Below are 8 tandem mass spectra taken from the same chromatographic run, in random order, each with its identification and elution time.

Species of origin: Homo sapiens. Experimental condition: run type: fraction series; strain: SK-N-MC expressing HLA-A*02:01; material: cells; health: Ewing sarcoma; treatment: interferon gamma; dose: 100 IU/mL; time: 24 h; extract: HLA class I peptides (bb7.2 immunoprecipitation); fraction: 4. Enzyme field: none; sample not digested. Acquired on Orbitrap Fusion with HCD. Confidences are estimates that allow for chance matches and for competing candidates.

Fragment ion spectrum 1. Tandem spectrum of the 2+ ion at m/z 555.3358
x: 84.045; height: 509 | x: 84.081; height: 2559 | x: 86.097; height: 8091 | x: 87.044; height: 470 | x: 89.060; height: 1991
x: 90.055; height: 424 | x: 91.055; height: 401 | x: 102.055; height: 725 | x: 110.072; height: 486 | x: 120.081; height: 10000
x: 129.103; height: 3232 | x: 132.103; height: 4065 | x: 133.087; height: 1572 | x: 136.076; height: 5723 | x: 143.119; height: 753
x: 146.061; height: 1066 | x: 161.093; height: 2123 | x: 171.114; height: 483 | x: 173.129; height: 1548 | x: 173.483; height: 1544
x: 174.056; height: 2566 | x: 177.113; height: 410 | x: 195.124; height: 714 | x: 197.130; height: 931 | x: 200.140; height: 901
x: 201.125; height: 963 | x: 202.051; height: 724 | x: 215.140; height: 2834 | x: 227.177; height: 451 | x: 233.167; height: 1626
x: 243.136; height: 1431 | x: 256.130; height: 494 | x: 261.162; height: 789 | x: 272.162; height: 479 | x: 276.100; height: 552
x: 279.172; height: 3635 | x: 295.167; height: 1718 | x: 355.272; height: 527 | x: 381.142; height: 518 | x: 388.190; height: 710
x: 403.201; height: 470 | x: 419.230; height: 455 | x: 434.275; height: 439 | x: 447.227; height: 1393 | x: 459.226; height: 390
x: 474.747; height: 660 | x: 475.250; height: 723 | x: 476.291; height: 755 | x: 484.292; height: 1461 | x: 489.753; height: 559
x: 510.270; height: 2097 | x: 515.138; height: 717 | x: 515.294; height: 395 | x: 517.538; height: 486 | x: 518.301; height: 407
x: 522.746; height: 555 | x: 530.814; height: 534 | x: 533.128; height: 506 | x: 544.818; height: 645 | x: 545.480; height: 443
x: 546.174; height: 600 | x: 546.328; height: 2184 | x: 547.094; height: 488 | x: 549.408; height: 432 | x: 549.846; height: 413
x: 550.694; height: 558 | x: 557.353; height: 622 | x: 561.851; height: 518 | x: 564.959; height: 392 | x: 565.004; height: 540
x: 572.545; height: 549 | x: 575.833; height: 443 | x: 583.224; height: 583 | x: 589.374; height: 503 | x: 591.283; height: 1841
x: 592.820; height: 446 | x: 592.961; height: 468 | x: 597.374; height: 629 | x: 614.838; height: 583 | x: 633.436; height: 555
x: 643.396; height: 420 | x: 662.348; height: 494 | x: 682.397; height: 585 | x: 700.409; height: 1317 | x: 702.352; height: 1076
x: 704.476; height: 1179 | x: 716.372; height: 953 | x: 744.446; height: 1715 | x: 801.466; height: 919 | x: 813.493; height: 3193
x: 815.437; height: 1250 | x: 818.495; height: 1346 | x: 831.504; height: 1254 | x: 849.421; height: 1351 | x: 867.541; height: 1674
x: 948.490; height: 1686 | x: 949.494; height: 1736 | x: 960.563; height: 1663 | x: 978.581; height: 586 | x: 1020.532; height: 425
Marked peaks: {"132.103": "y1 +L", "279.172": "y2 +F", "633.436": "y5 +KLI", "704.476": "y6 +A", "867.541": "y7 +Y", "434.275": "y7^2+", "243.136": "b2 +EL", "831.504": "b7", "978.581": "b8 +F", "261.162": "y2-H2O", "388.190": "b3-H2O", "459.226": "b4-H2O", "700.409": "b6-H2O", "813.493": "b7-H2O", "960.563": "b8-H2O", "102.055": "a1", "215.140": "a2", "546.328": "precursor-H2O^2+", "200.140": "AK internal", "227.177": "LI internal", "355.272": "KLI internal", "476.291": "LYAK internal", "84.045": "imm(E-H2O)", "84.081": "imm(K-NH3)", "86.097": "imm(L/I)", "120.081": "imm(F)", "136.076": "imm(Y)"}
Top candidate: ELYAKLIFL [secure]
RT (min): 97.0

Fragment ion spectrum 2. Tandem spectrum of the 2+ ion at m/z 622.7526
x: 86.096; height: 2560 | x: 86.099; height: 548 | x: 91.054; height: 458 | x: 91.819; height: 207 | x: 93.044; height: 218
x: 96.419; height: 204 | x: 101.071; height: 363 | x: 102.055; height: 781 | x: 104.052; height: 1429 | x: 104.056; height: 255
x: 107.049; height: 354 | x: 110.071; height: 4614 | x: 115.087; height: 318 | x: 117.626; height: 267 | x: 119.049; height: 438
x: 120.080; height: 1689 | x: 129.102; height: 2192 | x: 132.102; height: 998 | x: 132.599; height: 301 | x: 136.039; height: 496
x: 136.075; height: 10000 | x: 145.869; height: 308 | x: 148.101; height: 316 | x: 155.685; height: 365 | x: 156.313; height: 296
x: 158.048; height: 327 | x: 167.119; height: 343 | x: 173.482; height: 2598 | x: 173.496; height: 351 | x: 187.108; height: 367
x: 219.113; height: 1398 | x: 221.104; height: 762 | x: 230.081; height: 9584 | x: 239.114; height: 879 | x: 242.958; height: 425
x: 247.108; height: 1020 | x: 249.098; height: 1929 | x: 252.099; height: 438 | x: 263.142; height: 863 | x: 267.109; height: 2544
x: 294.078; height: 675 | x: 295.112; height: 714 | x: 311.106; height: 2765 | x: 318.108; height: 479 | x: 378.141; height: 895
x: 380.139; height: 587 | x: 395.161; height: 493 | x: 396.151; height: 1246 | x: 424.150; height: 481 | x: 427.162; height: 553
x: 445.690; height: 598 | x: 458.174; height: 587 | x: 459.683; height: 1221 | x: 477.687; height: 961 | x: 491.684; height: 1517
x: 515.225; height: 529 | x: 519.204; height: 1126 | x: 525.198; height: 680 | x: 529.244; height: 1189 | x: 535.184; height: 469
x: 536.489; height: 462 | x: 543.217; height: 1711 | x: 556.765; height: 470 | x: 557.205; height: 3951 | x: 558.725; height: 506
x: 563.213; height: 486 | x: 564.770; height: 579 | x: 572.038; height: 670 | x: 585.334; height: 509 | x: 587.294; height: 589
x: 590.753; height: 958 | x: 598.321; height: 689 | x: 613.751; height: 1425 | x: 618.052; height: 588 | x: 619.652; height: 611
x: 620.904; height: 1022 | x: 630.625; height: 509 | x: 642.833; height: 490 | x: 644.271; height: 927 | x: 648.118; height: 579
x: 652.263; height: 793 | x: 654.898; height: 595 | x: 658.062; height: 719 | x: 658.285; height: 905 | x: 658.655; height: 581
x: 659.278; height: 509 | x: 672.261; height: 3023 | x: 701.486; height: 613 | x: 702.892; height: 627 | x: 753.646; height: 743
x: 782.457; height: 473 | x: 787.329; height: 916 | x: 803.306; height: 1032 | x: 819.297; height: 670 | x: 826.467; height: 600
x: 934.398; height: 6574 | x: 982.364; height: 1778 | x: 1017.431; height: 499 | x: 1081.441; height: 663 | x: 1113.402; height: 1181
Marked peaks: {"132.102": "y1 +I", "263.142": "y2 +M", "529.244": "y4 +HE", "658.285": "y5 +E", "787.329": "y6 +E", "934.398": "y7 +F", "1081.441": "y8 +M(ox)", "311.106": "b2 +YM(ox)", "458.174": "b3 +F", "427.162": "b6^2+ +EEH", "982.364": "b7 +E", "491.684": "b7^2+", "1113.402": "b8 +M", "557.205": "b8^2+", "1017.431": "y8-CH4SO", "247.108": "b2-CH4SO", "652.263": "b5-CH4SO", "590.753": "precursor-CH4SO^2+", "613.751": "precursor-H2O^2+", "239.114": "EH-CO internal", "249.098": "EH-H2O internal", "267.109": "EH internal", "295.112": "M(ox)F internal", "378.141": "EEH-H2O internal", "396.151": "EEH internal", "525.198": "EEHE internal", "543.217": "FEEH internal", "86.096": "imm(L/I)", "102.055": "imm(E)", "104.052": "imm(M)", "110.071": "imm(H)", "120.080": "imm(F)", "136.075": "imm(Y)"}
Top candidate: YM(ox)FEEHEMI [secure]
RT (min): 61.8

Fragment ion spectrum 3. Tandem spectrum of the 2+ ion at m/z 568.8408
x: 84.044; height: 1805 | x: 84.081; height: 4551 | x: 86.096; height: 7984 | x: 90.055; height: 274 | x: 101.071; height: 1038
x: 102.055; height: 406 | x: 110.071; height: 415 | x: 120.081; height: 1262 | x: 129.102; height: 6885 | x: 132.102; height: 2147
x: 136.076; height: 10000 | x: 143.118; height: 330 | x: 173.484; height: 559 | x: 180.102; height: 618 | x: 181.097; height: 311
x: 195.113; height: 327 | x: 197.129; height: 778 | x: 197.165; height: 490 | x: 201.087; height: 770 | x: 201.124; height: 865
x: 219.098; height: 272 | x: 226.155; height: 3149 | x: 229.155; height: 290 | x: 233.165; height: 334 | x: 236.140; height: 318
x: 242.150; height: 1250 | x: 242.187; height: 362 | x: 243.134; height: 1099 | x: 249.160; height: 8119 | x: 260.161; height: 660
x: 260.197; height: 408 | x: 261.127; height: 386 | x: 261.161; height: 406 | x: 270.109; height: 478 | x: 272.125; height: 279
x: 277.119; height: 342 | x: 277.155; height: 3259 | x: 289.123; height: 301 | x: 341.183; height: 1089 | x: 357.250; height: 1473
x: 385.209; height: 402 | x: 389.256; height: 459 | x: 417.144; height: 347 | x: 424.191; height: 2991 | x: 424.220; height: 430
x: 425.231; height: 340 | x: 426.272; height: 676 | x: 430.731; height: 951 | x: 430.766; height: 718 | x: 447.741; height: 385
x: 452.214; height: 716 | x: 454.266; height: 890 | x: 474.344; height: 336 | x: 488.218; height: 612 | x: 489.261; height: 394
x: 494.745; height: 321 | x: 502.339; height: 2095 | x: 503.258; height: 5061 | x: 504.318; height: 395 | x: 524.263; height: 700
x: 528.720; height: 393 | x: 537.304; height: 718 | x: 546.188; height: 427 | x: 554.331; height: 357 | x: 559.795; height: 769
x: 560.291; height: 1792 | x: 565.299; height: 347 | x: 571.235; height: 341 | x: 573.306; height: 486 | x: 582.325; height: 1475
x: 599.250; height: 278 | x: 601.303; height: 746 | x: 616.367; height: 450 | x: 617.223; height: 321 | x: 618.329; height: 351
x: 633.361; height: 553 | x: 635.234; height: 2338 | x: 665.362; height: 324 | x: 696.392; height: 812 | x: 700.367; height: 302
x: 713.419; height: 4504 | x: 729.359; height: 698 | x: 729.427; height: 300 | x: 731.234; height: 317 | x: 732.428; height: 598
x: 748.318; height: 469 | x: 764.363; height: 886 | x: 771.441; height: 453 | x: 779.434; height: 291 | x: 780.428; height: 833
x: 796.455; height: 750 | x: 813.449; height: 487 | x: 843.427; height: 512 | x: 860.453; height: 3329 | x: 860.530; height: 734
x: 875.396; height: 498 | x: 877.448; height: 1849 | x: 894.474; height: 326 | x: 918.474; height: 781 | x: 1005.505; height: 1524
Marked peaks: {"132.102": "y1 +L", "260.197": "y2 +K", "357.250": "y3 +P", "633.361": "y5 +FE", "732.428": "y6 +V", "860.530": "y7 +K", "430.766": "y7^2+", "277.155": "b2 +YL", "504.318": "b4 +KV", "780.428": "b6 +FE", "860.453": "b7-NH3", "430.731": "b7-NH3^2+", "249.160": "a2", "84.044": "imm(E-H2O)", "84.081": "imm(K-NH3)", "86.096": "imm(L/I)", "102.055": "imm(E)", "120.081": "imm(F)", "136.076": "imm(Y)"}
Top candidate: YLKVFEPKL [secure]
Probably co-isolated: KLFLPDGM(ox)EA, charge 2, m/z 568.79; its peaks: y1 90.055, y2 219.098, b2 242.187, b3 389.256, b4 502.339, y6 635.234, y7 748.318, b7 771.441, b8 918.474
RT (min): 62.6

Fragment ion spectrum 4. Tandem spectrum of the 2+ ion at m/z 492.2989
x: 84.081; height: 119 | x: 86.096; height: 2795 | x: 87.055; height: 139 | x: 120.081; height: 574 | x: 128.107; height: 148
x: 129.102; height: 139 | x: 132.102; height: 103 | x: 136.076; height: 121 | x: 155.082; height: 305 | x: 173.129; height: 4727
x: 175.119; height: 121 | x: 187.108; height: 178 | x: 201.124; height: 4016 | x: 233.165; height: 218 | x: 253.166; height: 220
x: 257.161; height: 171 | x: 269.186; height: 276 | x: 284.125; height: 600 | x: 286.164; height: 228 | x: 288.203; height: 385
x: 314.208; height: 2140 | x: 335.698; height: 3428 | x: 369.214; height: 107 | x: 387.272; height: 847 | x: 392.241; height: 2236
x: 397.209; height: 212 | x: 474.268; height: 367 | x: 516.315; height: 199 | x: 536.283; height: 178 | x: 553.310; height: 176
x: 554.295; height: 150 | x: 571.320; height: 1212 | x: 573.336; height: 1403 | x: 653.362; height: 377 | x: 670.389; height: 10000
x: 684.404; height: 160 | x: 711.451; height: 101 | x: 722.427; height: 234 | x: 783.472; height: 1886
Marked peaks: {"387.272": "y3 +LRV", "516.315": "y4 +E", "573.336": "y5 +G", "670.389": "y6 +P", "335.698": "y6^2+", "783.472": "y7 +L", "392.241": "y7^2+", "201.124": "b2 +SI", "314.208": "b3 +L", "257.161": "y2-NH3", "653.362": "y6-NH3", "173.129": "a2", "155.082": "PG internal", "284.125": "PGE internal", "397.209": "LPGE internal", "553.310": "PGELR internal", "86.096": "imm(L/I)"}
Top candidate: SILPGELRV [probable]; or SLLPGIRDL [outside chance]
RT (min): 70.3

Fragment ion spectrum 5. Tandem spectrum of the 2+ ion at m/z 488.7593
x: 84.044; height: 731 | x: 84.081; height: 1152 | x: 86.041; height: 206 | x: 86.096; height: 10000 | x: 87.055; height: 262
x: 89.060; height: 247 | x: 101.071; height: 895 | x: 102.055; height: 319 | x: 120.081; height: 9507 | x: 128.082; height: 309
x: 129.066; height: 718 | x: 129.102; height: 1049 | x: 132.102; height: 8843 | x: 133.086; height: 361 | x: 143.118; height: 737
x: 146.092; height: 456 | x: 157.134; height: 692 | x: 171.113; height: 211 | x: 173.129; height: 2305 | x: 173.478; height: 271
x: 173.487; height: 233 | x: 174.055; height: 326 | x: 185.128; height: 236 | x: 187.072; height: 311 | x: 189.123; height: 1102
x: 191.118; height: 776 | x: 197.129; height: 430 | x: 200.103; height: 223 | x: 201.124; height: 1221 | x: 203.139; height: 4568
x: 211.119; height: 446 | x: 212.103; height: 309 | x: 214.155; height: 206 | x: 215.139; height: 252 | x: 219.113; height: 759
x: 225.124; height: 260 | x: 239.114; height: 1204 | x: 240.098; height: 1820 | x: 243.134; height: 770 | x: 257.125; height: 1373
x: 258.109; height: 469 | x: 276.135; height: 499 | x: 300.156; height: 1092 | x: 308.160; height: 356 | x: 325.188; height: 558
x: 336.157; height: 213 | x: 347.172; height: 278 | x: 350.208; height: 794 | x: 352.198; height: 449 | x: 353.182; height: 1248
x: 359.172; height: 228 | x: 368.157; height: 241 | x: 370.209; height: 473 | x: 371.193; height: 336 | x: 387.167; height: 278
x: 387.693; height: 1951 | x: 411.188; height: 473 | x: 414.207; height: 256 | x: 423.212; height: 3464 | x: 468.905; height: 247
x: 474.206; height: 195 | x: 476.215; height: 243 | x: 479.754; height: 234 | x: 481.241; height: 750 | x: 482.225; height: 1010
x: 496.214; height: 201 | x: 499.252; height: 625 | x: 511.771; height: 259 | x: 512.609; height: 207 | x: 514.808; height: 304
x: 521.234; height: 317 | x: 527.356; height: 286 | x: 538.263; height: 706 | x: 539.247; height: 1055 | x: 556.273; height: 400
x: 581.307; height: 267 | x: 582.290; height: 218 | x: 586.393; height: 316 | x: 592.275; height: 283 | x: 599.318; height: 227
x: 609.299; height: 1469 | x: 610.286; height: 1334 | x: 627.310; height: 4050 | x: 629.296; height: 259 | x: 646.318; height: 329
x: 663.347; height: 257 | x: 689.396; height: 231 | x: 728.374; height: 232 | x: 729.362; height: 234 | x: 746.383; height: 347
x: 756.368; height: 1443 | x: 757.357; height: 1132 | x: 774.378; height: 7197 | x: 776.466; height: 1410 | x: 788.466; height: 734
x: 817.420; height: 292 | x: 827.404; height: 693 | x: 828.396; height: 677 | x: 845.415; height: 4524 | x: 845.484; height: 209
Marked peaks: {"132.102": "y1 +L", "203.139": "y2 +A", "350.208": "y3 +F", "257.125": "b2 +QQ", "370.209": "b3 +L", "499.252": "b4 +E", "556.273": "b5 +G", "627.310": "b6 +A", "774.378": "b7 +F", "845.415": "b8 +A", "185.128": "y2-H2O", "239.114": "b2-H2O", "240.098": "b2-NH3", "352.198": "b3-H2O", "353.182": "b3-NH3", "481.241": "b4-H2O", "482.225": "b4-NH3", "538.263": "b5-H2O", "539.247": "b5-NH3", "609.299": "b6-H2O", "610.286": "b6-NH3", "756.368": "b7-H2O", "757.357": "b7-NH3", "827.404": "b8-H2O", "828.396": "b8-NH3", "101.071": "a1", "599.318": "a6", "746.383": "a7", "817.420": "a8", "479.754": "precursor-H2O^2+", "129.066": "GA internal", "187.072": "EG internal", "191.118": "AF-CO internal", "215.139": "LE-CO internal", "219.113": "AF internal", "225.124": "LE-H2O internal", "243.134": "LE internal", "258.109": "EGA internal", "276.135": "GAF internal", "300.156": "LEG internal", "347.172": "GAFA internal", "371.193": "QLE internal", "84.044": "imm(E-H2O)", "86.096": "imm(L/I)", "102.055": "imm(E)", "120.081": "imm(F)"}
Top candidate: QQLEGAFAL [secure]
RT (min): 82.4

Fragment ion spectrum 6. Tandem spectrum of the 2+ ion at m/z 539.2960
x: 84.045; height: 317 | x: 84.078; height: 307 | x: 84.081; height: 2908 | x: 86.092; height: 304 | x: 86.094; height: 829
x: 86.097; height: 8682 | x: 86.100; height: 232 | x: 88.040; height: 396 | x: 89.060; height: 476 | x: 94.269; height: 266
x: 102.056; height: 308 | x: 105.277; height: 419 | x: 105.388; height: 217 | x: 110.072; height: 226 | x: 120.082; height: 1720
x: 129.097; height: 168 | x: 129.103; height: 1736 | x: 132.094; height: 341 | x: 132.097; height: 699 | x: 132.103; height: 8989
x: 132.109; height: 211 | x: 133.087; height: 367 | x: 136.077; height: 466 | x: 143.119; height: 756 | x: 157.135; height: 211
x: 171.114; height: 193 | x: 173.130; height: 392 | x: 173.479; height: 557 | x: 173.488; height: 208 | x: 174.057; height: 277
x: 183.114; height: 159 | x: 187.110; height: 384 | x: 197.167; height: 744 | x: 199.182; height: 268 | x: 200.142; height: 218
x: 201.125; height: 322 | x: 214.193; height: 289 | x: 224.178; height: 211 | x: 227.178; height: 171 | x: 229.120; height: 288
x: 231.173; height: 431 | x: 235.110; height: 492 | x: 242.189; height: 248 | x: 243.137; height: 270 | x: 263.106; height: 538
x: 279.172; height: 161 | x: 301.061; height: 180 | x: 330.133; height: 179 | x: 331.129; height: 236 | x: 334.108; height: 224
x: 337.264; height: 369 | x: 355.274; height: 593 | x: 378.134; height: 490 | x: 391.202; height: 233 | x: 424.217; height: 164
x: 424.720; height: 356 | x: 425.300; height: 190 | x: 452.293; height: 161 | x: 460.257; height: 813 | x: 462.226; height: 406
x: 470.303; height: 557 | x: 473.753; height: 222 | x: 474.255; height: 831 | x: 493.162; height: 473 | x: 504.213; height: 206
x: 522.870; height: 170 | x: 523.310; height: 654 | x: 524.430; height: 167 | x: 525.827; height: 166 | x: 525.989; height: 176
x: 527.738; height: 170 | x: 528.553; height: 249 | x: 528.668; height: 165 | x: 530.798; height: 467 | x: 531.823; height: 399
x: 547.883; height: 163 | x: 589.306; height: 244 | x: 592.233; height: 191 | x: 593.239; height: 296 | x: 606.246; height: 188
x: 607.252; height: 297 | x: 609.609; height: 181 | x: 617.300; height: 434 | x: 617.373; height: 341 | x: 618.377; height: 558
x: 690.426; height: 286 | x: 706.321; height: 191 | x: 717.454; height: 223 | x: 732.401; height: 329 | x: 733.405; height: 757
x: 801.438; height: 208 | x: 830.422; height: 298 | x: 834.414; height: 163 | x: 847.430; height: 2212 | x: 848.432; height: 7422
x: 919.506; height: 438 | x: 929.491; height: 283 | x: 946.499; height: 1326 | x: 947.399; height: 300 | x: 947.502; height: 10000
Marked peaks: {"132.103": "y1 +L", "231.173": "y2 +V", "242.189": "b2 +KL", "355.274": "b3 +L", "470.303": "b4 +D", "617.373": "b5 +F", "732.401": "b6 +D", "847.430": "b7 +D", "424.217": "b7^2+", "946.499": "b8 +V", "473.753": "b8^2+", "224.178": "b2-H2O", "337.264": "b3-H2O", "452.293": "b4-H2O", "214.193": "a2", "330.133": "DDV internal", "378.134": "DFD internal", "493.162": "DFDD internal", "84.081": "imm(K-NH3)", "86.097": "imm(L/I)", "88.040": "imm(D)", "120.082": "imm(F)"}
Top candidate: KLLDFDDVL [secure]
RT (min): 92.1

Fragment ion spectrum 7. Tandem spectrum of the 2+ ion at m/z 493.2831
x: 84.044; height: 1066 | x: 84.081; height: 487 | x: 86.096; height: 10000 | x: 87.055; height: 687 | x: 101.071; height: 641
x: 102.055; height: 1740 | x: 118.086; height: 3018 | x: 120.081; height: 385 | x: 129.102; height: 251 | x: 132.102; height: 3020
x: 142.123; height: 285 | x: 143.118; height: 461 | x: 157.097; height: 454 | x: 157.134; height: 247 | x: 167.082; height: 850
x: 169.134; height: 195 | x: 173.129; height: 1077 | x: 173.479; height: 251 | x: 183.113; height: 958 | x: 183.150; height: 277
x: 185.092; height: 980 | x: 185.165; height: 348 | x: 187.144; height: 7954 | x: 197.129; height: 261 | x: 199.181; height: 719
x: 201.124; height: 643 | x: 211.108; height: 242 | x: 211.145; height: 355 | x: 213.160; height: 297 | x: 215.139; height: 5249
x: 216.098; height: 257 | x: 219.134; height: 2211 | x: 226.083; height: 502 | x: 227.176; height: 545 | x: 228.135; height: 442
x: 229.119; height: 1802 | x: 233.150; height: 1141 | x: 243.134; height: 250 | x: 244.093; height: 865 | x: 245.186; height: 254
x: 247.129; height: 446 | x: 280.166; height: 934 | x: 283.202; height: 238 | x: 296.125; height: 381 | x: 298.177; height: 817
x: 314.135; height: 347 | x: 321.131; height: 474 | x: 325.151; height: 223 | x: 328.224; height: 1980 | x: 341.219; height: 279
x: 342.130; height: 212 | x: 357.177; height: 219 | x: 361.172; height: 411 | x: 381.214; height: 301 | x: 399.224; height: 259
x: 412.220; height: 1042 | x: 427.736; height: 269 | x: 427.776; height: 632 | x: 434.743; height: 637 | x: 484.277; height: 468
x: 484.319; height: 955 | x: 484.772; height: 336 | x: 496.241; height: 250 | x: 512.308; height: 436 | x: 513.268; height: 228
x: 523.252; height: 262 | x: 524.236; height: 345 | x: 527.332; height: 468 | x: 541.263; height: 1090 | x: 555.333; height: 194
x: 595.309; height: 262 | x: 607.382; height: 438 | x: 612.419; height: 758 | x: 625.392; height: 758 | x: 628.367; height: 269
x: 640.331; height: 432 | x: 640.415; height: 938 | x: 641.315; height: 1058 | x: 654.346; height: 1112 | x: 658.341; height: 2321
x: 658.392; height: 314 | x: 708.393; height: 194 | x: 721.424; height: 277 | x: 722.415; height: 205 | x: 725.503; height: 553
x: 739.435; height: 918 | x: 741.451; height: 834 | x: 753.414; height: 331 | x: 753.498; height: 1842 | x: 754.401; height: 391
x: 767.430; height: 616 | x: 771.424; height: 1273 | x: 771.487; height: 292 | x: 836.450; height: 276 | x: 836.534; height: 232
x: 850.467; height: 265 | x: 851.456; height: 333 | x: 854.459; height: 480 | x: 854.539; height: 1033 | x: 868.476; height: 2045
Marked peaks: {"118.086": "y1 +V", "247.129": "y2 +E", "361.172": "y3 +N", "658.341": "y6 +PSL", "771.424": "y7 +L", "215.139": "b2 +TI", "328.224": "b3 +L", "512.308": "b5 +PS", "625.392": "b6 +L", "739.435": "b7 +N", "868.476": "b8 +E", "229.119": "y2-H2O", "640.331": "y6-H2O", "641.315": "y6-NH3", "753.414": "y7-H2O", "754.401": "y7-NH3", "197.129": "b2-H2O", "607.382": "b6-H2O", "721.424": "b7-H2O", "722.415": "b7-NH3", "850.467": "b8-H2O", "851.456": "b8-NH3", "187.144": "a2", "484.277": "precursor-H2O^2+", "484.772": "precursor-NH3^2+", "157.097": "PS-CO internal", "167.082": "PS-H2O internal", "173.129": "SL-CO internal", "183.113": "SL-H2O internal", "183.150": "LP-CO internal", "185.092": "PS internal", "199.181": "IL-CO internal", "201.124": "SL internal", "211.145": "LP internal", "216.098": "NE-CO internal", "226.083": "NE-H2O internal", "227.176": "IL internal", "228.135": "LN internal", "244.093": "NE internal", "280.166": "LPS-H2O internal", "298.177": "LPS internal", "357.177": "LNE internal", "412.220": "PSLN internal", "541.263": "PSLNE internal", "84.044": "imm(E-H2O)", "86.096": "imm(L/I)", "87.055": "imm(N)", "102.055": "imm(E)"}
Top candidate: TILPSLNEV [secure]
RT (min): 86.2

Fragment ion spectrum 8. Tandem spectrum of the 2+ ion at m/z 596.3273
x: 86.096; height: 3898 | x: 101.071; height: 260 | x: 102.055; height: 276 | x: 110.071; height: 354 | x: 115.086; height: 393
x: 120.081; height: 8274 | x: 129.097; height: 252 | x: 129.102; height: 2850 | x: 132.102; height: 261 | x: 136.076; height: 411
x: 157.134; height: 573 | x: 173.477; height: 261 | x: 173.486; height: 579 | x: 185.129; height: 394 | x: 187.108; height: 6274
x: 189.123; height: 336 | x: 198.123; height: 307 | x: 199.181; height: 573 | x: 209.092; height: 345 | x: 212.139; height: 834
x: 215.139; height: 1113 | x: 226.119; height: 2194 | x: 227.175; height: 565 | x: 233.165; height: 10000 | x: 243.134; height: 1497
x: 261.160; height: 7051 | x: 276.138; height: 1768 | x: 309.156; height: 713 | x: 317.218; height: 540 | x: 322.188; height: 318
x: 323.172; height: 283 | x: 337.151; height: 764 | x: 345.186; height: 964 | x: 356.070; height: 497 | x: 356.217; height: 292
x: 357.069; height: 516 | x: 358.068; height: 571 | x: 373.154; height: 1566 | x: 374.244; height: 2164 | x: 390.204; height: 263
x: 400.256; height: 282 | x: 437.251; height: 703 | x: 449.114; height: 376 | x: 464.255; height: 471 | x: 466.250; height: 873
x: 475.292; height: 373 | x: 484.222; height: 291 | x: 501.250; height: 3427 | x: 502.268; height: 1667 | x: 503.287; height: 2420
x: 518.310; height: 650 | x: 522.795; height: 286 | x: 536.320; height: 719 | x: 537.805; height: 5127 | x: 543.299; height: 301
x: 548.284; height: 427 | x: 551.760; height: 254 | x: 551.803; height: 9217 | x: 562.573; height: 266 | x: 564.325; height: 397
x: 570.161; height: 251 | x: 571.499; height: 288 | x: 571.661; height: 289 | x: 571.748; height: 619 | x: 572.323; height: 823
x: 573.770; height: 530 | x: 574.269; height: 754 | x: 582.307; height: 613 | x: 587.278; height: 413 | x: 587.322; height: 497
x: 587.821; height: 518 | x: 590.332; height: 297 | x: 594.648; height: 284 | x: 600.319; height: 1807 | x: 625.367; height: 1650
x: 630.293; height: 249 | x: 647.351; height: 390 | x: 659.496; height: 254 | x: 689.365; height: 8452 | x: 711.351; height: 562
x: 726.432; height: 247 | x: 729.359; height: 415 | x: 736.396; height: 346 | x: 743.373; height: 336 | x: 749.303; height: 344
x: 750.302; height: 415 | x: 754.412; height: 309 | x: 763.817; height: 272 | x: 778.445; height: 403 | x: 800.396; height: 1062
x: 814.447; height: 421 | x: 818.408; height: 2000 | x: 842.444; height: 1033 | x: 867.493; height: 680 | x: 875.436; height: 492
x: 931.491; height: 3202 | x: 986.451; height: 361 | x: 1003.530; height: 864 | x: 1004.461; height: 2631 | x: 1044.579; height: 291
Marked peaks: {"189.123": "y2 +VA", "317.218": "y3 +K", "464.255": "y4 +M(ox)", "689.365": "y6 +PQ", "345.186": "y6^2+", "818.408": "y7 +E", "931.491": "y8 +L", "466.250": "y8^2+", "1044.579": "y9 +L", "522.795": "y9^2+", "261.160": "b2 +FL", "374.244": "b3 +L", "503.287": "b4 +E", "875.436": "b7 +PQM(ox)", "1003.530": "b8 +K", "502.268": "b8^2+", "551.803": "b9^2+ +V", "400.256": "y4-CH4SO", "625.367": "y6-CH4SO", "754.412": "y7-CH4SO", "800.396": "y7-H2O", "867.493": "y8-CH4SO", "233.165": "a2", "475.292": "a4", "564.325": "precursor-CH4SO^2+", "587.322": "precursor-H2O^2+", "198.123": "PQ-CO internal", "199.181": "LL-CO internal", "215.139": "LE-CO internal", "226.119": "PQ internal", "227.175": "LL internal", "243.134": "LE internal", "276.138": "M(ox)K internal", "356.217": "LLE internal", "373.154": "PQM(ox) internal", "501.250": "PQM(ox)K internal", "600.319": "PQM(ox)KV internal", "86.096": "imm(L/I)", "101.071": "imm(Q)", "102.055": "imm(E)", "120.081": "imm(F)", "587.821": "precursor-H2O^2+ isotope"}
Top candidate: FLLEPQM(ox)KVA [secure]
RT (min): 59.0